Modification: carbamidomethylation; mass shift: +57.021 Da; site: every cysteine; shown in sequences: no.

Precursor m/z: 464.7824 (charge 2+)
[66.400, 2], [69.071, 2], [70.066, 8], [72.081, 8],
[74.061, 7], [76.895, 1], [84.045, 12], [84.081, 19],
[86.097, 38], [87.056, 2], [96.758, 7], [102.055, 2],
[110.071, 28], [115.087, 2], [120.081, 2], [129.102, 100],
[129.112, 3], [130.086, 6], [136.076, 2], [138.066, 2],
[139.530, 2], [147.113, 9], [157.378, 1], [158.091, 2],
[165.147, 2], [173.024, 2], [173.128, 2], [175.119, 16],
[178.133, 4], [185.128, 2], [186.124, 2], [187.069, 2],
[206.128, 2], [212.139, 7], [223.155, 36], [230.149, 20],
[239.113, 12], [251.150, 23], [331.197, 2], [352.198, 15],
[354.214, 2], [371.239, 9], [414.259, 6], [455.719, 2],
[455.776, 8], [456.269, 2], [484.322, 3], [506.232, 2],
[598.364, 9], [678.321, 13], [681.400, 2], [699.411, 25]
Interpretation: TKTNLPVR (high, 99%)
Modifications: none | Molecular formula: C40H73N13O12 | Calculated monoisotopic mass: 927.5502 Da | Share of listed intensity explained: 40% | Backbone bonds with an ion: 6 of 7 | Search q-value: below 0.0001 | Protein: Aminopeptidase (TRIADDRAFT_35766, B3RU54) | Measured neutral mass: 927.550 Da | Residues whose order the peaks leave open: P6-V7
Assignments:
[66.400, 2] <?>, [69.071, 2] <?>, [70.066, 8] <imm. P>, [72.081, 8] <imm. V>,
[74.061, 7] <a1>, [76.895, 1] <?>, [84.045, 12] <?>, [84.081, 19] <imm. K-NH3>,
[86.097, 38] <imm. L/I>, [87.056, 2] <imm. N>, [96.758, 7] <?>, [102.055, 2] <?>,
[110.071, 28] <?>, [115.087, 2] <?>, [120.081, 2] <?>, [129.102, 100] <?>,
[129.112, 3] <imm. R>, [130.086, 6] <?>, [136.076, 2] <?>, [138.066, 2] <?>,
[139.530, 2] <?>, [147.113, 9] <?>, [157.378, 1] <?>, [158.091, 2] <y1-NH3>,
[165.147, 2] <?>, [173.024, 2] <?>, [173.128, 2] <?>, [175.119, 16] <y1>,
[178.133, 4] <?>, [185.128, 2] <?>, [186.124, 2] <?>, [187.069, 2] <?>,
[206.128, 2] <?>, [212.139, 7] <b2-H2O>, [223.155, 36] <?>, [230.149, 20] <b2>,
[239.113, 12] <?>, [251.150, 23] <?>, [331.197, 2] <b3>, [352.198, 15] <?>,
[354.214, 2] <y3-NH3>, [371.239, 9] <y3>, [414.259, 6] <y7++>, [455.719, 2] <?>,
[455.776, 8] <prec-H2O++>, [456.269, 2] <prec-NH3++>, [484.322, 3] <y4>, [506.232, 2] <?>,
[598.364, 9] <y5>, [678.321, 13] <?>, [681.400, 2] <y6-H2O>, [699.411, 25] <y6>

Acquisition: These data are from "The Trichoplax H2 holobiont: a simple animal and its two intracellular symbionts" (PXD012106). Taxonomy: Trichoplax sp. H2. Sample conditions: material: whole animals. Digestion was done with trypsin. MS/MS on Q Exactive, fragmentation by HCD.